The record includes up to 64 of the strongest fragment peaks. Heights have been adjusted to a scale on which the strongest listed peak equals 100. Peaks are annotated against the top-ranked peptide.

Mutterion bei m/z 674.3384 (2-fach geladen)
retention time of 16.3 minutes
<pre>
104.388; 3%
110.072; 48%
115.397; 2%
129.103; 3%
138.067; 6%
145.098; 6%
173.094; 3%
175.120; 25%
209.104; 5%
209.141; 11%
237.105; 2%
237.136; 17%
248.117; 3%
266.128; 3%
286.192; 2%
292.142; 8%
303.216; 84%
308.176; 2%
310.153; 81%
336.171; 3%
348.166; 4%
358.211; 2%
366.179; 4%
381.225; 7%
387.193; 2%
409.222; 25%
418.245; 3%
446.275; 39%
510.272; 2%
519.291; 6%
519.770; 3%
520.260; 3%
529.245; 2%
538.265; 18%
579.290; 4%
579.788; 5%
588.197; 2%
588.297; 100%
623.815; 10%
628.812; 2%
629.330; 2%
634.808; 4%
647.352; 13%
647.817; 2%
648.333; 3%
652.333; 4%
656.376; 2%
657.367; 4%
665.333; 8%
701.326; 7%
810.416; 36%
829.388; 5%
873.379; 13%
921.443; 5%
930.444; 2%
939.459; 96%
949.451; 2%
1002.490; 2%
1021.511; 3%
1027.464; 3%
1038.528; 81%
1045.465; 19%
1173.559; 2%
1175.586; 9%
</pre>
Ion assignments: 588.297 y9^2, 939.459 y7, 303.216 y2, 1038.528 y8, 310.153 b3, 110.072 immonium H, 810.416 y6, 175.120 y1, 409.222 b4, 1045.465 b9, 538.265 b5, 237.136 int. HV, 647.352 y5, 209.141 int. HV-CO, 623.815 y10^2, 1175.586 y9, 292.142 b3-H2O, 665.333 p-H2O^2, 381.225 a4, 701.326 b6, 145.098 a2, 519.291 y4, 921.443 y7-H2O, 579.788 y9-NH3^2, 829.388 b7, 209.104 int. AH, 366.179 int. HVE, 348.166 int. HVE-H2O, 579.290 y9-H2O^2, 520.260 b5-H2O, 519.770 y8^2, 173.094 b2, 418.245 y3, 510.272 a5, 308.176 int. AHV, 286.192 y2-NH3, 529.245 int. HVEY, 1173.559 b10, 930.444 b8
Candidates: {"TAHVEYQTDKR": "99%"}
Mods: none; Formula: C57H90N18O20; Precursor mass error: +3.2 ppm; Share of listed intensity explained: 87%; Protein: Elongation factor Tu (tuf, A0A4P6HN18); Neutral mass: 1346.662 Da; Cleavage: one end was not made by the enzyme

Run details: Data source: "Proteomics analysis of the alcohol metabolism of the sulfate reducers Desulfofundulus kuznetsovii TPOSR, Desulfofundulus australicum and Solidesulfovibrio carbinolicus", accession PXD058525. Experimental condition: material: cells; genotype: wild type; treatment: electron donor: ethanol; dose: 20 mM; medium: sulfate basal medium with cobalt and vitamin B12; time: mid-exponential phase. The sample was digested using trypsin. How were the spectra acquired? On Orbitrap Exploris 480, using HCD.